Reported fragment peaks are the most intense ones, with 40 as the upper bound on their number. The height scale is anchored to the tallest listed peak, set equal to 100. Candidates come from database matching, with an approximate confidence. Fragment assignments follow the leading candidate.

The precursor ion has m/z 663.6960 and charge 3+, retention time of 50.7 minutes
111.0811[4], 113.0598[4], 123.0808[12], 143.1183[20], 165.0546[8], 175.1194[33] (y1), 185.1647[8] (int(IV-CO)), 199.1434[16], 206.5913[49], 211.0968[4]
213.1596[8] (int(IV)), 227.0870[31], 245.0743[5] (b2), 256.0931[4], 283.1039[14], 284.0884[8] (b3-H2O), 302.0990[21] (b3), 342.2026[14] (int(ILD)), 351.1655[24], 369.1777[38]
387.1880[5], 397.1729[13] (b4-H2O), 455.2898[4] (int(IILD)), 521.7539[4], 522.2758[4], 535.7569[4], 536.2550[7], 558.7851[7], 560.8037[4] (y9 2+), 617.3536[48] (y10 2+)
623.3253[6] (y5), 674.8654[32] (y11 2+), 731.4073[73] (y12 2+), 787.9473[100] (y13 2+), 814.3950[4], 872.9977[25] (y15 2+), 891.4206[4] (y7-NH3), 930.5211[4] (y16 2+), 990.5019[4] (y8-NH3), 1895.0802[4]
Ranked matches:
#1 EDGIILDLIVREYGVER: almost certain
Theoretical neutral mass: 1988.0579 Da | Error: +4.2 ppm | Explained intensity: 61% | Observed mass: 1988.066 Da

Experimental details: The sample is from Pyrococcus furiosus. Protease for the digest: trypsin. The instrument used was Q Exactive HF.